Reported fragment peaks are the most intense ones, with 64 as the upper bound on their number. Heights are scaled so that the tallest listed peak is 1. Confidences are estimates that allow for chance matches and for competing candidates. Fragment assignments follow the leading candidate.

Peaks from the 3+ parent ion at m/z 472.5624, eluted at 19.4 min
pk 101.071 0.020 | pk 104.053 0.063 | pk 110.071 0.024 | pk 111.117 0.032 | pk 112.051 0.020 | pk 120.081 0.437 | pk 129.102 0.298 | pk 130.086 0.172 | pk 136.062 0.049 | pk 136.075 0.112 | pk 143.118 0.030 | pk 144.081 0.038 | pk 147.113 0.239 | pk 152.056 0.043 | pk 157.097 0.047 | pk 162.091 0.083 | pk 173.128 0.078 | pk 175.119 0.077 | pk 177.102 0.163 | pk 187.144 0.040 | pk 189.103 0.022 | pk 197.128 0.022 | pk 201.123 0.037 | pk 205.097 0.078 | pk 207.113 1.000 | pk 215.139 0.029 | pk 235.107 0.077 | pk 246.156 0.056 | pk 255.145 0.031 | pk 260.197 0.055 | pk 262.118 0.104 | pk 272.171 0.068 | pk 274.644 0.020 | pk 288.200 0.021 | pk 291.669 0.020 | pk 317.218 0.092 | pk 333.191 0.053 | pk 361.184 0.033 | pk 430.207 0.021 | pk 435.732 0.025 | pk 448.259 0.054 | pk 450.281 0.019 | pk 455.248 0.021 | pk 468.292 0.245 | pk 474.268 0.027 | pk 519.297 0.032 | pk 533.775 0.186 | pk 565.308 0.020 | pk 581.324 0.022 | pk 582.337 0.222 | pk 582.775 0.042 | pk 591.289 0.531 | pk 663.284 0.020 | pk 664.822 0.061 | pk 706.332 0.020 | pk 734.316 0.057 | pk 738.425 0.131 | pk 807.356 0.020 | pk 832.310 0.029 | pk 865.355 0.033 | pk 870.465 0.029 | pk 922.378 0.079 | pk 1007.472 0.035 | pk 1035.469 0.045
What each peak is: 147.113 -> y_1 +K, 260.197 -> y_2 +L, 317.218 -> y_3 +G, 448.259 -> y_4 +M, 519.297 -> y_5 +A, 533.775 -> y_10++, 591.289 -> y_11++ +D, 664.822 -> y_12++ +F, 235.107 -> b_2 +SF, 734.316 -> b_7, 129.102 -> y_1-H2O, 130.086 -> y_1-NH3, 582.775 -> y_11-NH3++, 207.113 -> a_2, 104.053 -> imm. M, 120.081 -> imm. F, 136.075 -> imm. Y
Proposed sequence: SFDGRGNYAMGLK
Confidence: confident
Precursor mass error: -0.7 ppm; Share of listed intensity explained: 59%; Cleavages seen: 9 of 12; Protein: Large ribosomal subunit protein uL5 (rplE, B8H4E6); Position in protein: 127-139; Observed mass: 1414.665 Da; Order not fixed by the main ion series: G4-N7

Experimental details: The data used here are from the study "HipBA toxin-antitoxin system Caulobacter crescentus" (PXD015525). Sample source (organism): Caulobacter vibrioides NA1000. The study examines three hipBA toxin-antitoxin modules in Caulobacter crescentus and their role in antibiotic persistence and phosphorylation of aminoacyl-tRNA synthetases. These runs are an initial phosphoproteome of unstressed wild-type NA1000 in exponential growth, analysed as strong cation exchange fractions enriched for phosphopeptides. Recorded for this sample: strain: NA1000; material: cells; genotype: wild type; time: exponential phase; medium: PYE; extract: SCX fraction, IMAC phosphopeptide enrichment. Enzyme used for proteolysis: trypsin. Precursors were fragmented using HCD; instrument: Q Exactive.